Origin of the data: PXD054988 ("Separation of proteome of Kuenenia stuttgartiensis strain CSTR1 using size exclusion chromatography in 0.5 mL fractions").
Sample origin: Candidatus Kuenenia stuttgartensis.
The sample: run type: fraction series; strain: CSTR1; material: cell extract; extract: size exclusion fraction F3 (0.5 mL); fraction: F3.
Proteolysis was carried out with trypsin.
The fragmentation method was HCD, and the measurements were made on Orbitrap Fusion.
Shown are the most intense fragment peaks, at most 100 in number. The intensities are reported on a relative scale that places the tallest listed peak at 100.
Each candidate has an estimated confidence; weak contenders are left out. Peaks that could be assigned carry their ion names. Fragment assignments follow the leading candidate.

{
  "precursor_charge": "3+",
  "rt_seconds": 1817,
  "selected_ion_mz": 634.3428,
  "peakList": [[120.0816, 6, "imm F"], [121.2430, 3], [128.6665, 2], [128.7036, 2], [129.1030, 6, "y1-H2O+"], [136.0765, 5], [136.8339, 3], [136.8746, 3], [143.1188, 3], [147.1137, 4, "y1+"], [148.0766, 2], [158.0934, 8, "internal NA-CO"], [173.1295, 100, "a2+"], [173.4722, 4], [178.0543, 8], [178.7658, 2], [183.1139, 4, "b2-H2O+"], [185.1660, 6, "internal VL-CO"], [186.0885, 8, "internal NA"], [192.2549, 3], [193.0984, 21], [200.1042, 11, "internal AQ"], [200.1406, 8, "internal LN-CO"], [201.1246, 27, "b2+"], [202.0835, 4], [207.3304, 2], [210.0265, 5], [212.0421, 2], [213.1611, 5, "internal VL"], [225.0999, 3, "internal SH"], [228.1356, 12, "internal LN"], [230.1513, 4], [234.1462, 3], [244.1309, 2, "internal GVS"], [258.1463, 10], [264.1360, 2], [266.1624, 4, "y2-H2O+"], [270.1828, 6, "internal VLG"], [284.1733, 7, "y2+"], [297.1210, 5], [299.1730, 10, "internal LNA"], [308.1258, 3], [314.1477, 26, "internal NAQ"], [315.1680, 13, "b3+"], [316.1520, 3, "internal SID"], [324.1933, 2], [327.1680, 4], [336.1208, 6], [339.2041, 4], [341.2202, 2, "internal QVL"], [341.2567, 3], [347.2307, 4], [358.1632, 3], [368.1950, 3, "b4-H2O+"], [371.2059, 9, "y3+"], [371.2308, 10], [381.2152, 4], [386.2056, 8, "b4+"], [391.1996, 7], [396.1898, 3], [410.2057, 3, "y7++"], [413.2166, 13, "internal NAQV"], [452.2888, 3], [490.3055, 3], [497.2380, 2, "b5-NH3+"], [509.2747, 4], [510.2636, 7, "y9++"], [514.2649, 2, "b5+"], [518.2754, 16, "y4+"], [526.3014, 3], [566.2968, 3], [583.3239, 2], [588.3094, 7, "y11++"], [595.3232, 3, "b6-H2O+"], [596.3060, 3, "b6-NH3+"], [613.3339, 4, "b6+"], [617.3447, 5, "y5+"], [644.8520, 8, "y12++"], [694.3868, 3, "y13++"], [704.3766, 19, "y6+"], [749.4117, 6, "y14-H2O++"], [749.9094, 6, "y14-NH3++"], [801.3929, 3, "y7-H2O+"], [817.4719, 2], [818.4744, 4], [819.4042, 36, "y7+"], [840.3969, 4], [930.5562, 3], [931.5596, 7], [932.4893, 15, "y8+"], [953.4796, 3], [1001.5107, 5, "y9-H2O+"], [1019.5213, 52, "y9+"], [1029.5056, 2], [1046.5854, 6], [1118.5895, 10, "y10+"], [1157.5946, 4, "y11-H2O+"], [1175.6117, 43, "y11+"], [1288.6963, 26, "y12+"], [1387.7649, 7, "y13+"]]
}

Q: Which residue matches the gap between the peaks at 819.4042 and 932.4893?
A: The separation is 113.0851, consistent with leucine or isoleucine (L/I) at residue mass 113.0841.

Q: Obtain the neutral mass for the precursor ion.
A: By the relation M = (m/z − 1.00728) × 3, M is 1900.007 Da.

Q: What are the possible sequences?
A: SLNAQVLGVSIDSVFSHK
Assignment confidence: 0.99